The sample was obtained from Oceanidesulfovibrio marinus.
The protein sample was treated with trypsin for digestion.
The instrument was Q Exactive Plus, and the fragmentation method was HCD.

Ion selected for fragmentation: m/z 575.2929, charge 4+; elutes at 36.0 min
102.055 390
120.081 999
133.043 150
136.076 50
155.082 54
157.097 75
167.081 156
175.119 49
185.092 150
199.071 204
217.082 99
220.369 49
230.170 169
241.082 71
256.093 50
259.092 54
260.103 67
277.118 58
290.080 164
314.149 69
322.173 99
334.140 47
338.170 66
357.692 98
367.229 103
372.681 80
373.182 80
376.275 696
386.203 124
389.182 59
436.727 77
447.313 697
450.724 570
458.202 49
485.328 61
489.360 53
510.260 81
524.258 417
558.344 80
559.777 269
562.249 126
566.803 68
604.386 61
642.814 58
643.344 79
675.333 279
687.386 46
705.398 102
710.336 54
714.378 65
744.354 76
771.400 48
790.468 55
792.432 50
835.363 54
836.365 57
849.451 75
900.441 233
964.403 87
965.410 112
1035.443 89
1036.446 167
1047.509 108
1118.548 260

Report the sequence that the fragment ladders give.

A precursor at m/z 575.2929 with charge 4+ means a neutral mass of 2297.142 Da.

In the y series, reading runs from the C-terminus and begins at water plus a proton (19.018):
y1 376.275: +357.257 = K(+229.16)
y2 447.313: +71.038 = A
y4 705.398: +258.085 = a gap consistent with E + E
y5 792.432: +87.034 = S
y6 849.451: +57.019 = G
MH+ exceeds the last y ion by 1448.70, corresponding to an unassigned stretch

b series | from N-terminus | start H+ (1.007):
b1 367.229: +366.222 = H with the terminal +229.16
b3 643.344: +276.115 = maybe E + F; order not shown
b4 714.378: +71.034 = A
b5 771.400: +57.022 = G
b6 900.441: +129.041 = E
b7 1047.509: +147.068 = F
b8 1118.548: +71.039 = A

b 1118.548 plus y 849.451 differs from the neutral mass plus two protons by 331.16 = an unassigned stretch

Putting the steps together: (tmt)-H[gap 276.115]AGEFA[gap 331.16]GS[gap 258.085]AK(tmt). This is not a full sequence.

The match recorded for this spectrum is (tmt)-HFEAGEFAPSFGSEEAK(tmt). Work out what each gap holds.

276.115 Da is FE, whose residues add up to 276.111.
331.16 Da is PSF, whose residues add up to 331.153.
258.085 Da is EE, whose residues add up to 258.085.
The peptide's calculated mass is 2297.137 Da.

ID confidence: secure, 99%
Peak identities: 376.275 (y1), 447.313 (y2), 705.398 (y4), 792.432 (y5), 849.451 (y6), 367.229 (b1), 643.344 (b3), 322.173 (b3^2), 714.378 (b4), 357.692 (b4^2), 771.400 (b5), 386.203 (b5^2), 900.441 (b6), 450.724 (b6^2), 1047.509 (b7), 524.258 (b7^2), 1118.548 (b8), 559.777 (b8^2), 558.344 (y3-18), 687.386 (y4-18), 642.814 (b10-18^2), 157.097 (internal PS-28), 167.081 (internal PS-18), 185.092 (internal PS), 199.071 (internal SE-18), 217.082 (internal SE), 241.082 (internal EE-18), 259.092 (internal EE), 277.118 (internal FE), 334.140 (internal GEF), 389.182 (internal PSFG), 102.055 (immonium E), 120.081 (immonium F), 230.170 (cleaved tag)